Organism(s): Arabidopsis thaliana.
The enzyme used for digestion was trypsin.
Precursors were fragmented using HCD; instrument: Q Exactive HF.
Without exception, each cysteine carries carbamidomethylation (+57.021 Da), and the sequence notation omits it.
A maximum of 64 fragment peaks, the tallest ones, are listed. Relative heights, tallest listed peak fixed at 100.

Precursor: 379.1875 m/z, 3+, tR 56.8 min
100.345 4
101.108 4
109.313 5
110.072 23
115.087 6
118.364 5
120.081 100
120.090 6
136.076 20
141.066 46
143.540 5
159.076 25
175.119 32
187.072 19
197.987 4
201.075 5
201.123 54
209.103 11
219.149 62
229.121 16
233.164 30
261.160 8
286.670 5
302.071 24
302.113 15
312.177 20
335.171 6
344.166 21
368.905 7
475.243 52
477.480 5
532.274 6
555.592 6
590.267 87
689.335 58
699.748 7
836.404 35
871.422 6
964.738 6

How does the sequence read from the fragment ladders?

Charge 3+ and m/z 379.1875 put the neutral mass of the precursor at 1134.541 Da.

Beginning at water plus a proton (19.018), read the y ions from the C-terminus:
y1 175.119: +156.101 = R
y2 312.177: +137.058 = H
y3 475.243: +163.066 = Y
y4 590.267: +115.024 = D
y5 689.335: +99.068 = V
y6 836.404: +147.069 = F
Last y -> MH+ (whole peptide): 299.14 = a mass that would fit L/I + W

The steps fix (299.14 Da)FVDYHR, where a mass stands for residues that they leave open.

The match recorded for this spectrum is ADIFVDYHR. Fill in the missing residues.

The gap of 299.14 is ADI, calculated 299.148.
Peptide mass: 1134.546 Da (calculated).

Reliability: 99%
Peak identities: 175.119 is y1 | 312.177 is y2 | 475.243 is y3 | 590.267 is y4 | 689.335 is y5 | 836.404 is y6 | 187.072 is b2 | 159.076 is a2 | 233.164 is internal IF-CO | 261.160 is internal IF | 110.072 is Imm-H | 120.081 is Imm-F | 136.076 is Imm-Y